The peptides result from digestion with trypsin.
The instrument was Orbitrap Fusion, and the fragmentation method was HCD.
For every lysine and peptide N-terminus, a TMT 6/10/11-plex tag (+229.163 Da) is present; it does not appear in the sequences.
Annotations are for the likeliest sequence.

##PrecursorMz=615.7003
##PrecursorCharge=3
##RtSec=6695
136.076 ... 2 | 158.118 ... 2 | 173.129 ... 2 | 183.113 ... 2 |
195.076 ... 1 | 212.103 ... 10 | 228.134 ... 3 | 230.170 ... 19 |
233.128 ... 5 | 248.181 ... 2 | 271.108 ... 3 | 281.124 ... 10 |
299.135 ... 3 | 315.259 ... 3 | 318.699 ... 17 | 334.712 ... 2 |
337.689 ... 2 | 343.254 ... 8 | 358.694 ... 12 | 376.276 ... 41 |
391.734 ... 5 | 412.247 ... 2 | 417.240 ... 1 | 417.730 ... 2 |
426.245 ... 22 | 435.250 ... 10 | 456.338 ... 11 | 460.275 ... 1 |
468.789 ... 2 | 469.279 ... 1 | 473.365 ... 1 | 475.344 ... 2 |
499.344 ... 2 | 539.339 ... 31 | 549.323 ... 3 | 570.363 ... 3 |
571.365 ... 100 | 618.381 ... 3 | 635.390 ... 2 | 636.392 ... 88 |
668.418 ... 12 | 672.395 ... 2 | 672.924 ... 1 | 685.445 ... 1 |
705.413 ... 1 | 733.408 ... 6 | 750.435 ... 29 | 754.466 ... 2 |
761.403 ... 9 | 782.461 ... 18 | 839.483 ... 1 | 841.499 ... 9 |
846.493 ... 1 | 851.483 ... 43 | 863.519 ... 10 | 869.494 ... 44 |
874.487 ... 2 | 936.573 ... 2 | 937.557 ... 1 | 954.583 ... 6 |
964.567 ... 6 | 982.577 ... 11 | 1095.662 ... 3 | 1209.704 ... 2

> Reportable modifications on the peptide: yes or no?
The answer is no.

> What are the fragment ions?
- y1, 376.276
- y2, 539.339
- y3, 636.392
- y3^2+, 318.699
- y4, 750.435
- y5, 863.519
- b1, 343.254
- b2, 456.338
- b3, 571.365
- b4, 668.418
- b5, 782.461
- b6, 869.494
- b7, 982.577
- b8, 1095.662
- b9, 1209.704
- y3-H2O, 618.381
- y4-NH3, 733.408
- y5-NH3, 846.493
- b6-H2O, 851.483
- b7-H2O, 964.567
- a1, 315.259
- a5, 754.466
- a6, 841.499
- a7, 954.583
- int. PN, 212.103
- int. LN, 228.134
- int. PNS-H2O, 281.124
- int. PNS, 299.135
- immonium Y, 136.076
- whole tag, 230.170

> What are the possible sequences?
LLDPNSILNPYK, almost certain